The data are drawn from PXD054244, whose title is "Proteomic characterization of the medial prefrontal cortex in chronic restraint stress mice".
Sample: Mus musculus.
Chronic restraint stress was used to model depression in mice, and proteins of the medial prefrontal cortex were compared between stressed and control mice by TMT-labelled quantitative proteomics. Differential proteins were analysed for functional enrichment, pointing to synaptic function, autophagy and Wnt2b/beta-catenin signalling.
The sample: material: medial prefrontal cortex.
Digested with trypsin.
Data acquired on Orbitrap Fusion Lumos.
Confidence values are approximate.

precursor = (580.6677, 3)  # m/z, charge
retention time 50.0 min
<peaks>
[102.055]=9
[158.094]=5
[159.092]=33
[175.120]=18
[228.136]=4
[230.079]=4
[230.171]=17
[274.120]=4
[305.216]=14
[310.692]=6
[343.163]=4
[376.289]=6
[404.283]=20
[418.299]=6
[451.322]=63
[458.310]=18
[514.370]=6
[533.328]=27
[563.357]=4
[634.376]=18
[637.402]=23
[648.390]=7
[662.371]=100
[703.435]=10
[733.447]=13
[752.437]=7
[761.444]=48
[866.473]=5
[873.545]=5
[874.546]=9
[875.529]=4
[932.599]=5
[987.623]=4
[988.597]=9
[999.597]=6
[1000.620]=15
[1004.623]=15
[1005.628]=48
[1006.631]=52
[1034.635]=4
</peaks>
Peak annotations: 451.322 y(1) +K[TMTpro]; 637.402 y(2) +W; 752.437 y(3) +D; 866.473 y(4) +N; 404.283 b(1) +[TMTpro]-V; 533.328 b(2) +E; 662.371 b(3) +E; 761.444 b(4) +V; 310.692 y(2)-17^2+; 376.289 a(1); 634.376 a(3); 733.447 a(4); 228.136 int LN; 230.079 int ND; 343.163 int LND; 102.055 imm E; 159.092 imm W; 305.216 tag ion
Peptide: [TMTpro]-VEEVLNDWK[TMTpro]
Assignment confidence: 0.99
Other possibilities: none found
Elemental formula: C67[13C]14H128N14[15N]4O23
Calculated monoisotopic mass: 1738.9751 Da
Share of listed intensity explained: 60%
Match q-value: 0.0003
Protein match: Rab3 GTPase-activating protein catalytic subunit (Rab3gap1, Q80UJ7)
Position in protein: 30-38